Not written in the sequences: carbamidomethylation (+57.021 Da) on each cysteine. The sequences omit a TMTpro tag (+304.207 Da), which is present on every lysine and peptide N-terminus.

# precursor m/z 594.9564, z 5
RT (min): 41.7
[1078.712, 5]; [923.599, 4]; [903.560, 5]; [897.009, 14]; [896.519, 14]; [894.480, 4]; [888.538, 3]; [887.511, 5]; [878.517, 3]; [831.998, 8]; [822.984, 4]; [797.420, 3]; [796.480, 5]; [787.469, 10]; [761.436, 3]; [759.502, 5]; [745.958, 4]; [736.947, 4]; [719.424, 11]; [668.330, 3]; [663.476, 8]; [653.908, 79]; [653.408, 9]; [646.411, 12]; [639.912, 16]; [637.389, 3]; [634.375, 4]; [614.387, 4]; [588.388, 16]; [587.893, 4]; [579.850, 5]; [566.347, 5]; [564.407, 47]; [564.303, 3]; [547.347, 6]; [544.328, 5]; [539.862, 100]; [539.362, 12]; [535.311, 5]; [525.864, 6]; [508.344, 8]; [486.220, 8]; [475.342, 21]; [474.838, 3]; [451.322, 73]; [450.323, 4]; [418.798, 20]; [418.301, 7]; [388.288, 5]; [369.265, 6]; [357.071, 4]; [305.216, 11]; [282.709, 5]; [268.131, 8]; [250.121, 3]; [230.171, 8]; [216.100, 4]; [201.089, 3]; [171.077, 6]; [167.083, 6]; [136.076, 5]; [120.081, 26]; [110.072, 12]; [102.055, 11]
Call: KVLEPMPSTAEISTSGAVLK
Certainty: firm, 99%
PTMs: only the fixed ones
Chemical formula: C114[13C]21H231N25[15N]6O39S
Monoisotopic mass: 2969.7293 Da
Cleavages seen: 13 of 19
Protein: Contactin-1 (Cntn1, P12960)
Location: 277-296
Taxon: Mus musculus
Measured neutral mass: 2969.746 Da
Peak identities: 539.862 (b(4)++); 653.908 (b(6)++); 451.322 (y(1)); 564.407 (y(2)); 475.342 (b(3)++); 418.798 (b(2)++); 588.388 (b(5)++); 896.519 (b(11)++); 102.055 (imm E); 305.216 (tag ion); 787.469 (b(9)-H2O++); 663.476 (y(3)); 486.220 (int(PSTAE)); 831.998 (b(10)++); 369.265 (b(1)++); 1078.712 (b(4)); 887.511 (b(11)-H2O++); 796.480 (b(9)++); 282.709 (y(2)++); 745.958 (b(8)++); 736.947 (b(8)-H2O++); 822.984 (b(10)-H2O++); 216.100 (int(SGA)); 201.089 (int(AE))
Probable co-eluting peptide: LEVIEEEEGK (3+), giving 508.344 (y(2)); 547.347 (b(2)); 637.389 (y(3)); 646.411 (b(3)); 759.502 (b(4)); 888.538 (b(5))

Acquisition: Sample from Mus musculus. The sample: material: medial prefrontal cortex. Digested with trypsin. Acquired on Orbitrap Fusion Lumos.